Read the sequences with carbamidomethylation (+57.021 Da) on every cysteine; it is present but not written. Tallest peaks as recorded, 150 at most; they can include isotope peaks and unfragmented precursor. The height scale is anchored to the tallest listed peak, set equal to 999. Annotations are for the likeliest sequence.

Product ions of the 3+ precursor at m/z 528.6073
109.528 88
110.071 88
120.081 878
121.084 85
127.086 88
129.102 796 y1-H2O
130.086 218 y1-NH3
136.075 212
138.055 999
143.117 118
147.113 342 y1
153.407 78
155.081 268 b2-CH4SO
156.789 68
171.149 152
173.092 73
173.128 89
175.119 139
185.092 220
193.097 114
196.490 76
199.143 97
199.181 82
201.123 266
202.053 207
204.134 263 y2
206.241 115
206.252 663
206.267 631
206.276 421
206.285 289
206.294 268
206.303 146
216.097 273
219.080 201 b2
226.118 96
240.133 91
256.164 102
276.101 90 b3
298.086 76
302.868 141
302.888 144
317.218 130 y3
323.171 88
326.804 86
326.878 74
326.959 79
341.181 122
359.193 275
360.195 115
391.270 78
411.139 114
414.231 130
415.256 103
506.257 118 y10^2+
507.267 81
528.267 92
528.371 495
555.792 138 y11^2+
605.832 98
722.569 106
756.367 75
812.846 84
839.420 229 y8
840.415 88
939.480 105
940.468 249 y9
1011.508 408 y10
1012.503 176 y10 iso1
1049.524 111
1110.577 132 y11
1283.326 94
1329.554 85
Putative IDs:
- AM(ox)GVVVATGVNTEIGK + a sodium ion in place of a proton (+21.982 Da) (site open) (probable)
Protein match: Sarcoplasmic/endoplasmic reticulum calcium ATPase 2 (Atp2a2, O55143) | Protein's organism: Mus musculus | Neutral mass: 1582.800 Da

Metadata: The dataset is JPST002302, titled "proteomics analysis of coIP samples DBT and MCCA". Source organism: Mus musculus. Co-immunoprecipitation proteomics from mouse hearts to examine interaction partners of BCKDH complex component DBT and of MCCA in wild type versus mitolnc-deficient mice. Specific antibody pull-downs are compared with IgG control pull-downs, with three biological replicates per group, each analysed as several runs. Experimental condition: treatment: IgG control pull-down. Digested with trypsin. MS/MS on Q Exactive, fragmentation by HCD.